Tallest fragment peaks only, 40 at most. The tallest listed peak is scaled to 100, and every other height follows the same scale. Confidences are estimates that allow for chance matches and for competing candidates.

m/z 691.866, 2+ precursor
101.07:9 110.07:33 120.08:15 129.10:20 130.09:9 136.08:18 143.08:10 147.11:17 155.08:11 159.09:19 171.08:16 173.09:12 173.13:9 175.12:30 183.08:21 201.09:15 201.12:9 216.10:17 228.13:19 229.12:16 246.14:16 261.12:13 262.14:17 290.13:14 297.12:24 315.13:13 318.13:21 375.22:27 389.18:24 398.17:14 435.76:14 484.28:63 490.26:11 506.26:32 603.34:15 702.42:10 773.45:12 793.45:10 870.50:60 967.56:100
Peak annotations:
175.12: y1 +R
490.26: y4 +TVD
603.34: y5 +I
702.42: y6 +V
773.45: y7 +A
870.50: y8 +P
435.76: y8²⁺
967.56: y9 +P
484.28: y9²⁺
201.09: b2 +EA
315.13: b3 +N
183.08: b2-H2O
297.12: b3-H2O
398.17: b4-H2O
173.09: a2
173.13: internal TV-CO
201.12: internal TV
216.10: internal NT
Assignment: EANTPPAVITVDR
Match confidence: near certain, 99%
Modified residues: none
Calculated monoisotopic mass: 1381.7201 Da
Share of listed intensity explained: 54%
Cleavages seen: 9 of 12
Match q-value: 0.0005
Order not fixed by the main ion series: E1-A2, T10-D12

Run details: The sample derives from Drosophila melanogaster. Enzymatic digestion was performed using trypsin. MS instrument: Q Exactive | fragmentation: HCD.